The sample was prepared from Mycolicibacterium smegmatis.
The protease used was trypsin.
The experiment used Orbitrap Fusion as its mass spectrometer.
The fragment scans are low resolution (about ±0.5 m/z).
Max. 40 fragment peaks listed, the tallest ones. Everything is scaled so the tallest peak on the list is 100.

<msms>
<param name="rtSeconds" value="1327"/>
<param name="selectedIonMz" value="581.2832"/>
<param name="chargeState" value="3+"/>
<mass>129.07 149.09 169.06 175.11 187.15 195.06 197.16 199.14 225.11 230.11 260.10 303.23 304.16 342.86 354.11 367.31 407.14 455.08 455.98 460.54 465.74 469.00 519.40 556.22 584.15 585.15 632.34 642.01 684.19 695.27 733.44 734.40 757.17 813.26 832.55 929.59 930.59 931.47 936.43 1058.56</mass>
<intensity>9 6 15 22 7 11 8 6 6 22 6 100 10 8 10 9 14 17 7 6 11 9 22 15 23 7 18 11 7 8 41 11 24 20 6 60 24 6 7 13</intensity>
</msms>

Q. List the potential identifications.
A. TQDDSHEPVTITDKR [99%]

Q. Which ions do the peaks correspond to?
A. 175.11 is y1 | 230.11 is b2 | 260.10 is y4^2 | 303.23 is y2 | 342.86 is b6^2 | 367.31 is y6^2 | 407.14 is b7^2 | 465.74 is y8^2 | 519.40 is y4 | 556.22 is b10^2 | 632.34 is y5 | 642.01 is y11^2 | 684.19 is b6 | 733.44 is y6 | 734.40 is y6 isotope | 757.17 is y13^2 | 813.26 is b7 | 832.55 is y7 | 929.59 is y8 | 930.59 is y8 isotope | 1058.56 is y9

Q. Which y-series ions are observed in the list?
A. y1, y2, y4, y5, y6, y7, y8, y9, y11 and y13.

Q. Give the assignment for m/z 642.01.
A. Identity of m/z 642.01: y11^2 - the last 11 residues (SHEPVTITDKR), charge 2+.

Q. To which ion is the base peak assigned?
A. The peak at m/z 303.23 is y2: the last 2 residues (KR), charge 1+.

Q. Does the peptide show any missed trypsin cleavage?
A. 1, located after K14.